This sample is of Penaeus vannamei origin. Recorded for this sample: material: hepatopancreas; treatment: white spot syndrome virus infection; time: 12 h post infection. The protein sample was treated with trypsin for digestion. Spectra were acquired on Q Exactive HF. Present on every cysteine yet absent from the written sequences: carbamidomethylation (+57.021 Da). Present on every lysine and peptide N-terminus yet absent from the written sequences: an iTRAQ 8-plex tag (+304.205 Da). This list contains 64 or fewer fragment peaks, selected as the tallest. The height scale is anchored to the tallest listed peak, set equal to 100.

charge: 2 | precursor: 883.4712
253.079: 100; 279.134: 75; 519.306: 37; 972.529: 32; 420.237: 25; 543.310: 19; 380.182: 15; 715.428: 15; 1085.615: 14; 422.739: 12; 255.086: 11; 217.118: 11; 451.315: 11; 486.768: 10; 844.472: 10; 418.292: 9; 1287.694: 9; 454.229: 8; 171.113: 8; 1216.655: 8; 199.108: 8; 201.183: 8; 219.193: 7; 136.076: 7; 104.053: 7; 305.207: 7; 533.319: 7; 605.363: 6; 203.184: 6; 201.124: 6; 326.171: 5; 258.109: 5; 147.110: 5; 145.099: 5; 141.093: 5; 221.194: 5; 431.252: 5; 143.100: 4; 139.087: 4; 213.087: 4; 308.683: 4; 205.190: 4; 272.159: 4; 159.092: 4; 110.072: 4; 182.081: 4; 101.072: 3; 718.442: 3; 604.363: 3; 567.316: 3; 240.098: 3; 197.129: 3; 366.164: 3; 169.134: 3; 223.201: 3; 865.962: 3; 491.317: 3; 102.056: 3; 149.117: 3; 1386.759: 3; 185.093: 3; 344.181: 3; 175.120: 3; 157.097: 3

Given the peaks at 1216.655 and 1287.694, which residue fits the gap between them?
Observed 71.039, residue mass 71.037, matched to alanine (A).

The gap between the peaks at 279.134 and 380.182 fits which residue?
It works out to 101.048, which fits threonine (T) (residue mass 101.048).

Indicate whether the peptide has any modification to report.
Nope.

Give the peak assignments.
182.081 -> y1 | 279.134 -> y2 | 380.182 -> y3 | 420.237 -> b1 | 519.306 -> b2 | 715.428 -> b4 | 844.472 -> b5 | 972.529 -> b6 | 1085.615 -> b7 | 1216.655 -> b8 | 1287.694 -> b9 | 1386.759 -> b10 | 491.317 -> a2 | 169.134 -> internal VP-CO | 171.113 -> internal AV | 197.129 -> internal VP | 199.108 -> internal TP | 201.124 -> internal VT | 240.098 -> internal EQ-H2O | 258.109 -> internal EQ | 272.159 -> internal AVT | 326.171 -> internal PVE | 454.229 -> internal PVEQ | 567.316 -> internal PVEQL | 101.072 -> immonium Q | 102.056 -> immonium E | 104.053 -> immonium M | 136.076 -> immonium Y

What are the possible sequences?
* DVPVEQLMAVTPY, 0.99